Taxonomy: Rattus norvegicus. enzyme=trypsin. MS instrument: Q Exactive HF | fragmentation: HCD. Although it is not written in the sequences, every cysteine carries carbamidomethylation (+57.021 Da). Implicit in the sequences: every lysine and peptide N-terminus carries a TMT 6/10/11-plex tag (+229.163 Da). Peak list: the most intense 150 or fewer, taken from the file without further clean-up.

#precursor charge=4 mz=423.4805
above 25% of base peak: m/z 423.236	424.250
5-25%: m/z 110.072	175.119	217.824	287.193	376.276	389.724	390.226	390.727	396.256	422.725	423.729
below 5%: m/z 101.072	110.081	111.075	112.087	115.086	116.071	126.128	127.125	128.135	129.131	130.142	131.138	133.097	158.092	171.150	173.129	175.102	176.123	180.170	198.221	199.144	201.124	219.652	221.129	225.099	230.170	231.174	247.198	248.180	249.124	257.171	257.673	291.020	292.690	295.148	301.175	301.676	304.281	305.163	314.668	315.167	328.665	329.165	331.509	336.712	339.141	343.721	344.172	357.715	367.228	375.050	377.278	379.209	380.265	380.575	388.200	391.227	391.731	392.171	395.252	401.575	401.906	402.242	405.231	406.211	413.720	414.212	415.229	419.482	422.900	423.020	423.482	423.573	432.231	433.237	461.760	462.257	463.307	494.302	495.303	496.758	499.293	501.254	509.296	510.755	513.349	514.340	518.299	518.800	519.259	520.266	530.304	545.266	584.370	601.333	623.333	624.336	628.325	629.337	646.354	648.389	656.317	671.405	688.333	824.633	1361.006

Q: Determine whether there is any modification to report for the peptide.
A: No.

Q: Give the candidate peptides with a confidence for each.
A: SDSHLGGHSAHK (near certain)

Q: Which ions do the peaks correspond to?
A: 376.276: y1 +K; 257.171: y2++ +H; 584.370: y3 +A; 292.690: y3++; 671.405: y4 +S; 461.760: y7++ +GGH; 518.299: y8++ +L; 432.231: b2 +SD; 519.259: b3 +S; 656.317: b4 +H; 328.665: b4++; 413.720: b6++ +LG; 510.755: b8++ +GH; 509.296: y8-H2O++; 501.254: b3-H2O; 545.266: b9-H2O++; 628.325: a4; 423.482: parent++++; 339.141: int. GGHS; 110.072: immonium H; 230.170: intact tag; 126.128: reporter ion; 127.125: reporter ion; 128.135: reporter ion; 129.131: reporter ion; 130.142: reporter ion; 131.138: reporter ion; 111.075: immonium H 13C; 231.174: intact tag 13C; 257.673: y2++ 13C; 329.165: b4++ 13C; 377.278: y1 13C; 433.237: b2 13C; 462.257: y7++ 13C; 518.800: y8++ 13C; 520.266: b3 13C

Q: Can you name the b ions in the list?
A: b2, b3, b4, b6 and b8.